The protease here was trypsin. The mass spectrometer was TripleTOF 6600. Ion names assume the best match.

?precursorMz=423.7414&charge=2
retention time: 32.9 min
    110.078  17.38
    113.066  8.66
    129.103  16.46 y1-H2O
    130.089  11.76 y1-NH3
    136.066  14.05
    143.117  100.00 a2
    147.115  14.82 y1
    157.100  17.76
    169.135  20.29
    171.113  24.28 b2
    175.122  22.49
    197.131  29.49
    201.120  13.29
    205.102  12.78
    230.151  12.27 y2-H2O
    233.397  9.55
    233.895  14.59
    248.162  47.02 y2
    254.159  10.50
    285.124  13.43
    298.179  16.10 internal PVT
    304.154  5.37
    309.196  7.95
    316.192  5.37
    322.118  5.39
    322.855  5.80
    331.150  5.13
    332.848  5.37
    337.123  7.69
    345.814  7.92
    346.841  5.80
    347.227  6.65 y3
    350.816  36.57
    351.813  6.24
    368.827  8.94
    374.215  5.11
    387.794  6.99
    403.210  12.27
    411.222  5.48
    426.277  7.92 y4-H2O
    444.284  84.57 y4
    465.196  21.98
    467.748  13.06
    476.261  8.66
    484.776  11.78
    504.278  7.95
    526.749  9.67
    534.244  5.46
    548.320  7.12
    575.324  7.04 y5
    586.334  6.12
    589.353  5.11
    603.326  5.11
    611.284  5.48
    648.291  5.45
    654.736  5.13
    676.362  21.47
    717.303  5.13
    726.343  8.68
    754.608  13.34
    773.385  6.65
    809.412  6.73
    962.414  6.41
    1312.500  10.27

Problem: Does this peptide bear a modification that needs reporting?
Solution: The answer is no.

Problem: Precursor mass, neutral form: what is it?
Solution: It is 845.468 Da, since (m/z − 1.00728) × 2 gives that value.

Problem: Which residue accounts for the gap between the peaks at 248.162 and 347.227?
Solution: With a residue mass of 99.068, valine (V) matches the gap of 99.065.

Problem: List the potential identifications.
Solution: GITMPVTK (near certain)